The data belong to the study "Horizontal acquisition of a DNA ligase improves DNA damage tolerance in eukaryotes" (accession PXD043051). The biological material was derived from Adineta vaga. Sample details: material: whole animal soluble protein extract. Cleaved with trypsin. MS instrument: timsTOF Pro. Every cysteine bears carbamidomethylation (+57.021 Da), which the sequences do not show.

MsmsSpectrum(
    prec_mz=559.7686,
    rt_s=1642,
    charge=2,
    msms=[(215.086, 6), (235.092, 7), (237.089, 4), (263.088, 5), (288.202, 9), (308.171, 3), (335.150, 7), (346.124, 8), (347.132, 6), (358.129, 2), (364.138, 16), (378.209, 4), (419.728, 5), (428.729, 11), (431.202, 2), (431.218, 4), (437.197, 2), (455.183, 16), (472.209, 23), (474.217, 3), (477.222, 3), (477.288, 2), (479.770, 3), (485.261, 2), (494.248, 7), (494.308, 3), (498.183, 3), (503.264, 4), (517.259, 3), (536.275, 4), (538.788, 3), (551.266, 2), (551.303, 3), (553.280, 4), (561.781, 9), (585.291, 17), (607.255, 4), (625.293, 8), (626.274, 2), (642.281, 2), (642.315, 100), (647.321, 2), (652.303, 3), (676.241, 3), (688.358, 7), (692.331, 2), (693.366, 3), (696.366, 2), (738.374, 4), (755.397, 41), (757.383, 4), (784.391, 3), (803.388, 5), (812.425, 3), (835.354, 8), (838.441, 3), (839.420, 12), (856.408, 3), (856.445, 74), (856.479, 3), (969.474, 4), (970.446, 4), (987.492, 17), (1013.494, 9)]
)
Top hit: MMTIGLHCR [very strong]
Elemental formula: C45H79N15O12S3
Theoretical neutral mass: 1117.5195 Da
Precursor mass error: +2.8 ppm
Share of listed intensity explained: 73%
Cleavages seen: 7 of 8
From protein: Parahox neighbor (XAT740_LOCUS12182, A0A814F4W3)
Neutral mass: 1117.523 Da
Stretches of unproven order: C8-R9
Annotated peaks: 235.092 = a2, 263.088 = b2, 308.171 = internal GLH, 335.150 = y2, 346.124 = b3-H2O, 364.138 = b3, 378.209 = y6(2+), 419.728 = y7-H2O(2+), 428.729 = y7(2+), 455.183 = y3-NH3, 472.209 = y3, 477.222 = b4, 494.248 = y8(2+), 585.291 = y4, 625.293 = y5-NH3, 642.315 = y5, 647.321 = b6, 738.374 = y6-NH3, 755.397 = y6, 784.391 = b7, 838.441 = y7-H2O, 839.420 = y7-NH3, 856.445 = y7, 969.474 = y8-H2O, 970.446 = y8-NH3, 987.492 = y8